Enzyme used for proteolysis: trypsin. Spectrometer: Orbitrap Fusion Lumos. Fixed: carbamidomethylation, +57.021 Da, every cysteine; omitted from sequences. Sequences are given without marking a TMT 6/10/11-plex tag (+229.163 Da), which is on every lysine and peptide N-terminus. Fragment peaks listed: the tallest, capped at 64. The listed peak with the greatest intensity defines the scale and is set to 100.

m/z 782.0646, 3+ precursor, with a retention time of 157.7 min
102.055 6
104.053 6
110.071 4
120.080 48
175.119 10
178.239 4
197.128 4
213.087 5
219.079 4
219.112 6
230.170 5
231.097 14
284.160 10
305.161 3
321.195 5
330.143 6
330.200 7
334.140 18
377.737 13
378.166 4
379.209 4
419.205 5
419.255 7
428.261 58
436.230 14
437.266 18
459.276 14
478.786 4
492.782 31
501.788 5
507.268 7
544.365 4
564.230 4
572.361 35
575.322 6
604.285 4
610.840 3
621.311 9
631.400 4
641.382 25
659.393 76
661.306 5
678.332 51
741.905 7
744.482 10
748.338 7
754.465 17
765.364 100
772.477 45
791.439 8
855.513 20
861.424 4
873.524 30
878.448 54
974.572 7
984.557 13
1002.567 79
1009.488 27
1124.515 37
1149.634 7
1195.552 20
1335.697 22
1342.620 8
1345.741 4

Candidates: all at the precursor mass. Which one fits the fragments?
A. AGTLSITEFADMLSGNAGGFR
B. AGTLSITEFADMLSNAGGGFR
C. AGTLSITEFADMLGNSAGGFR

Answer: A
Count of matched b and y ions: 20 for A, 18 for B and 18 for C.

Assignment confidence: confident
Annotation: 175.119 [y1] | 379.209 [y3] | 436.230 [y4] | 507.268 [y5] | 621.311 [y6] | 678.332 [y7] | 765.364 [y8] | 878.448 [y9] | 1009.488 [y10] | 1124.515 [y11] | 1195.552 [y12] | 1342.620 [y13] | 459.276 [b3] | 572.361 [b4] | 659.393 [b5] | 772.477 [b6] | 873.524 [b7] | 1002.567 [b8] | 1149.634 [b9] | 1335.697 [b11] | 305.161 [y2-NH3] | 419.205 [y4-NH3] | 604.285 [y6-NH3] | 661.306 [y7-NH3] | 748.338 [y8-NH3] | 861.424 [y9-NH3] | 641.382 [b5-H2O] | 754.465 [b6-H2O] | 855.513 [b7-H2O] | 984.557 [b8-H2O] | 544.365 [a4] | 631.400 [a5] | 744.482 [a6] | 974.572 [a8] | 213.087 [internal TE-H2O] | 219.112 [internal FA] | 231.097 [internal TE] | 330.143 [internal SGNA] | 334.140 [internal FAD] | 378.166 [internal TEF] | 102.055 [immonium E] | 104.053 [immonium M] | 120.080 [immonium F] | 230.170 [intact tag]